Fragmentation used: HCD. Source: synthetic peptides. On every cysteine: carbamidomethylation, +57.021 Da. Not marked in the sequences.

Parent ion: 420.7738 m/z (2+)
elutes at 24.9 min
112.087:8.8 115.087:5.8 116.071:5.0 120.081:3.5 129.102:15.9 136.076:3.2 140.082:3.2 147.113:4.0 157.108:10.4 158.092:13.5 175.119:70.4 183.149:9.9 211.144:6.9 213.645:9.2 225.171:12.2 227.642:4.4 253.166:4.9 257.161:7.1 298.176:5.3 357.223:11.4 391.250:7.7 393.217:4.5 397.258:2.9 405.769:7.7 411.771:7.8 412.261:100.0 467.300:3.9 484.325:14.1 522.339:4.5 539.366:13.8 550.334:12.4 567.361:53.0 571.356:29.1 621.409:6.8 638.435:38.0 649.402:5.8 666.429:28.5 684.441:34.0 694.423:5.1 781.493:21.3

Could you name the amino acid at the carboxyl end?
Arginine (R).

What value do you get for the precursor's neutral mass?
First m/z − 1.00728, then × 2: 839.533 Da.

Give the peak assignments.
m/z 175.119: y1+ +R
m/z 484.325: y4+ +PLV
m/z 571.356: y5+ +S
m/z 684.441: y6+ +L
m/z 357.223: b3+ +RLS
m/z 227.642: b4++ +P
m/z 567.361: b5+ +L
m/z 666.429: b6+ +V
m/z 157.108: y1-H2O+
m/z 158.092: y1-NH3+
m/z 257.161: y2-NH3+
m/z 467.300: y4-NH3+
m/z 253.166: b2-NH3+
m/z 550.334: b5-NH3+
m/z 649.402: b6-NH3+
m/z 539.366: a5+
m/z 638.435: a6+
m/z 411.771: precursor-H2O++
m/z 412.261: precursor-NH3++
m/z 183.149: PL-CO internal
m/z 211.144: PL internal
m/z 298.176: LSP internal
m/z 112.087: Imm-R-NH3

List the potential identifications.
RLSPLVR, 0.99

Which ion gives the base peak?
The signal at m/z 412.261 corresponds to precursor-NH3++, namely the whole peptide after loss of ammonia.

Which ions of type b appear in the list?
b3, b4, b5 and b6.

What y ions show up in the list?
y1, y4, y5 and y6.